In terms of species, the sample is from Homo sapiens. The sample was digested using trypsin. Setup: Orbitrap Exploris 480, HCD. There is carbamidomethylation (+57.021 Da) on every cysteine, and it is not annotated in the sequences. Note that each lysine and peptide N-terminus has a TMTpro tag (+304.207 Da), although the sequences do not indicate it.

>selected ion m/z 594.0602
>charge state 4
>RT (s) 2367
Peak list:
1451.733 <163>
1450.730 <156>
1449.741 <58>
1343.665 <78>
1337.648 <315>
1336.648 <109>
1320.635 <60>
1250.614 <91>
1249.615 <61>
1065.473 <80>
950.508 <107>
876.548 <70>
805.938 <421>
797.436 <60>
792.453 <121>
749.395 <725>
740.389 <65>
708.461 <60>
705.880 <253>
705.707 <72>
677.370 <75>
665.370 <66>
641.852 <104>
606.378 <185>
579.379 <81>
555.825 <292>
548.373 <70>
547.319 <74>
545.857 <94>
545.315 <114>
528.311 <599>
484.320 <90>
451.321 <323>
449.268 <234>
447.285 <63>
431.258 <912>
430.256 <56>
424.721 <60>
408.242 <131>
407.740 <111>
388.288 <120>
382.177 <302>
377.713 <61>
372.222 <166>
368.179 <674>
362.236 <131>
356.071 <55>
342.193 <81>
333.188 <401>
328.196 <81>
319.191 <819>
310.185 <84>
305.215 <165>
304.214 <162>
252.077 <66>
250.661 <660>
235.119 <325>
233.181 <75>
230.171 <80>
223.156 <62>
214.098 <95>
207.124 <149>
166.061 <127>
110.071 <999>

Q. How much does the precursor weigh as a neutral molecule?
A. Applying (m/z − 1.00728) × 4 yields 2372.212 Da.

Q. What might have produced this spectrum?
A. GS[Phospho]PHLSGAGDTSISDRK
Estimated confidence: very strong, 99%

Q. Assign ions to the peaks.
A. 451.321 (y1), 304.214 (y2++), 555.825 (y7++), 641.852 (y9++), 677.370 (y10++), 705.880 (y11++), 749.395 (y12++), 805.938 (y13++), 362.236 (b1), 382.177 (b4++), 792.453 (y4-NH3), 740.389 (y12-H2O++), 431.258 (b2-H3PO4), 528.311 (b3-H3PO4), 665.370 (b4-H3PO4), 333.188 (b4-H3PO4++), 207.124 (internal PH-CO), 235.119 (internal PH), 110.071 (imm(H)), 305.215 (cleaved tag)

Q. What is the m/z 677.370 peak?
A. m/z 677.370 corresponds to y10++, i.e. the last 10 residues (AGDTSISDRK), charge 2+.

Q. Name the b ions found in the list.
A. b1 and b4.